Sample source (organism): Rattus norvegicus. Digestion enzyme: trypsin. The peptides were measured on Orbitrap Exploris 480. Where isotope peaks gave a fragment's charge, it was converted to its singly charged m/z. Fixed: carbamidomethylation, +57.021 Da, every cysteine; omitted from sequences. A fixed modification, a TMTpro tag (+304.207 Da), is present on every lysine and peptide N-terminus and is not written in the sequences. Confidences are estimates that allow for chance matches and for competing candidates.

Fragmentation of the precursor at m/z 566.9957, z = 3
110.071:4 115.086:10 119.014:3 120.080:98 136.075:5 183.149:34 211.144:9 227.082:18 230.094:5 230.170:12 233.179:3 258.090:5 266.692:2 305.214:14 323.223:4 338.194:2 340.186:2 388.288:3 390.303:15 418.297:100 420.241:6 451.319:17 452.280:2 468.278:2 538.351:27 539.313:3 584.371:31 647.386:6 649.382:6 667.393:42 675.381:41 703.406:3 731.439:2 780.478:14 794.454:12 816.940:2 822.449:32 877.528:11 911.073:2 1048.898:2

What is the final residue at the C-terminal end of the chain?
It is lysine (K).

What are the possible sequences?
IPCFPIESK (99%)

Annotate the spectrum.
418.297 (b1), 120.080 (immonium F), 667.393 (y3), 675.381 (b3), 183.149 (PI-CO internal), 822.449 (b4), 538.351 (y2), 451.319 (y1), 390.303 (a1), 780.478 (y4), 305.214 (intact tag), 794.454 (a4), 877.528 (y5), 211.144 (PI internal), 647.386 (a3), 649.382 (y3-H2O), 258.090 (PC internal), 230.094 (PC-CO internal), 340.186 (PIE internal)

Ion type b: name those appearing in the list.
b1, b3 and b4.

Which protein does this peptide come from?
Microtubule-associated protein 2 (Map2, P15146), residues 759 to 767.

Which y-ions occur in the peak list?
y1, y2, y3, y4 and y5.

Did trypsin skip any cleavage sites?
No site was missed.